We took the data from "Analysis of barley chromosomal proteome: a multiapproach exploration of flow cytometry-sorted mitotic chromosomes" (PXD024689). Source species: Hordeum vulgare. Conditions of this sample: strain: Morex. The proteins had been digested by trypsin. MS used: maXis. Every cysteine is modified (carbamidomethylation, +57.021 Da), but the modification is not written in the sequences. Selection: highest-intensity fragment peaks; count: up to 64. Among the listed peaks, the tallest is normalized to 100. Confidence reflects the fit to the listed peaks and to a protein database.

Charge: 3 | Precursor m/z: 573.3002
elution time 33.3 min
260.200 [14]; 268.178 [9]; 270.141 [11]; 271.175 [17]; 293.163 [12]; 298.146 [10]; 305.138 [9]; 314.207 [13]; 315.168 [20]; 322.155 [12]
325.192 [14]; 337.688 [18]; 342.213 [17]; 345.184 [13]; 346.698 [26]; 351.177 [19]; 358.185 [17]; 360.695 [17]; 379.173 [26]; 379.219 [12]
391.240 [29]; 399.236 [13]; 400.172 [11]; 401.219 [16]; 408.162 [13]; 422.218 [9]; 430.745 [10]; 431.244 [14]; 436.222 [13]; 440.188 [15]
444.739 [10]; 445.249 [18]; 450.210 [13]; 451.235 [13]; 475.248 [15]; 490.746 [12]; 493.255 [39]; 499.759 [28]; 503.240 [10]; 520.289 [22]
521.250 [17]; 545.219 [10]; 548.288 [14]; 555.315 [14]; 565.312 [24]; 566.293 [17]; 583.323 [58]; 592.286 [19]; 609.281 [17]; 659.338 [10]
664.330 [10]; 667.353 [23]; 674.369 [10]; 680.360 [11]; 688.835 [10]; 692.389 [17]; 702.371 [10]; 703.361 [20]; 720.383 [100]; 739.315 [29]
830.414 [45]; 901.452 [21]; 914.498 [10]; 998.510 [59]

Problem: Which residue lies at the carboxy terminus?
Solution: Lysine (K)

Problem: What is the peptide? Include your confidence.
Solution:
- KAAAGPSHPAYFEMIK - almost certain

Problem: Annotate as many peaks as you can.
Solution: b8 720.38, y8 998.51, b7 583.32, y6 830.41, int PAYFEM 739.32, y3 391.24, y8^2+ 499.76, int GPSH 379.17, b7-H2O 565.31, y5 667.35, y4 520.29, y7 901.45, b8-NH3 703.36, b3 271.18, b4 342.21, b8^2+ 360.70, a8 692.39, b7-NH3 566.29, b4-NH3 325.19, y2 260.20, b5 399.24, y7^2+ 451.24, b10-NH3^2+ 436.22, int FEM 408.16, int PSH 322.16, y8-H2O^2+ 490.75, y12^2+ 688.84, b13^2+ 664.33, b8-H2O 702.37, b10^2+ 444.74

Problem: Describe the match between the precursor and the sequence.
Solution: The calculated m/z is 573.2959, so the error is +7.6 ppm.

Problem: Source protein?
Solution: H15 domain-containing protein (LOC123427443, A0A8I6WV37), residues 23 to 38 (other genes whose proteins hold it: 1).

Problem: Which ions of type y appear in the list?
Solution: y2, y3, y4, y5, y6, y7, y8 and y12.